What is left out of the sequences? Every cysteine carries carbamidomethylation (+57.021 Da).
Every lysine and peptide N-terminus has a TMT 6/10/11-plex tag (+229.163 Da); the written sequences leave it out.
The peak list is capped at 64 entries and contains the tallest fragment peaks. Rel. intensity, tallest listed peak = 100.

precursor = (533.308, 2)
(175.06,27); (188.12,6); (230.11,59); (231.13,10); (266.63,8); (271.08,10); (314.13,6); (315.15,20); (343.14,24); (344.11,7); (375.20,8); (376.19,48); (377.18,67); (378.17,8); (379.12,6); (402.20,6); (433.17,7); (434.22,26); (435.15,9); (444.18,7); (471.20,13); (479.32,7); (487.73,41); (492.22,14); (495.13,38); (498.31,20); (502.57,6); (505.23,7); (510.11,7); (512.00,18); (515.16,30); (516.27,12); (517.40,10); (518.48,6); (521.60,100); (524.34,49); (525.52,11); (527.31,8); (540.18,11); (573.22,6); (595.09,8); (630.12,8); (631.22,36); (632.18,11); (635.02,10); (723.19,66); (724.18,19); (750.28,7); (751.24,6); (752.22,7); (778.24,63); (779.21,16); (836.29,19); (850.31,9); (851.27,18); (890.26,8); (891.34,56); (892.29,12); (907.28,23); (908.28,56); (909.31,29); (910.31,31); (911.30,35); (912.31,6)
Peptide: IGACFLR 95%
Chemical formula: C45[13C]4H81N12[15N]O11S
Monoisotopic mass: 1064.6004 Da
Backbone bonds with an ion: 5 of 6
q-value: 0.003
From protein: Rho guanine nucleotide exchange factor 40 (ARHGEF40, Q8TER5)
Position in protein: 1155-1161
Species: Homo sapiens
Interpreted peaks:
- y1, 175.06
- y2-NH3, 271.08
- a1, 315.15
- b1, 343.14
- y3, 435.15
- b3, 471.20
- precursor-H2O++, 524.34
- y4, 595.09
- b4, 631.22
- b4 iso1, 632.18
- y6, 723.19
- y6 iso1, 724.18
- a5, 750.28
- b5, 778.24
- b5 iso1, 779.21
- b6, 891.34
- b6 iso1, 892.29

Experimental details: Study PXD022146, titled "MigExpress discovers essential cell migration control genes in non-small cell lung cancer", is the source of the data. The sample derives from Homo sapiens. The sample: material: cultured cells (cell lysate); medium: RPMI with 10% FBS. The digest was prepared with trypsin. The instrument in this experiment was Orbitrap Fusion Lumos; ions were fragmented by CID. MS2 resolution: low (0.5 m/z tolerance).